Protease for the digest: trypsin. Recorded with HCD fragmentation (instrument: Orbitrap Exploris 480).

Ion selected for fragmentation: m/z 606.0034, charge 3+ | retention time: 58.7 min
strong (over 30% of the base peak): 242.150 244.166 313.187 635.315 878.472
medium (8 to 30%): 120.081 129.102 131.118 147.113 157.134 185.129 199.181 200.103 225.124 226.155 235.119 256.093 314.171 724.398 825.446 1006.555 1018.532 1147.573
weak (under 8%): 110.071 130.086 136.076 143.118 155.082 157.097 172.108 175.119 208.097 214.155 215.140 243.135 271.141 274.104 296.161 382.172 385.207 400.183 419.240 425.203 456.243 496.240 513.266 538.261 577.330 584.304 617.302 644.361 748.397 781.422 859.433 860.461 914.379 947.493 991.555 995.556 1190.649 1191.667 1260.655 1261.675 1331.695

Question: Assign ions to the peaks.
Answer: 147.113 is y1 +K, 244.166 is y2 +P, 644.361 is y6, 781.422 is y7 +H, 878.472 is y8 +P, 991.555 is y9 +L, 1190.649 is y11 +AQ, 242.150 is b2 +IQ, 313.187 is b3 +A, 825.446 is b8, 129.102 is y1-18, 130.086 is y1-17, 226.155 is y2-18, 314.171 is y6-17^2, 860.461 is y8-18, 225.124 is b2-17, 296.161 is b3-17, 214.155 is a2, 157.134 is int(AI-28), 172.108 is int(QA-28), 185.129 is int(AI), 200.103 is int(QA), 215.140 is int(LT), 235.119 is int(PH), 243.135 is int(IE), 271.141 is int(AAQ), 385.207 is int(AIEA), 400.183 is int(EAAQ), 419.240 is int(LPHA), 635.315 is int(PHALTD), 110.071 is H immonium

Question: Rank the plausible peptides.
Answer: IQAIEAAQLPHALTDPK (99%)
Another precursor seems to contribute: DTGITFTTSIR/2 at m/z 606.32, with 175.119 is y1, 274.104 is b3, 577.330 is y5, 724.398 is y6, 995.556 is y9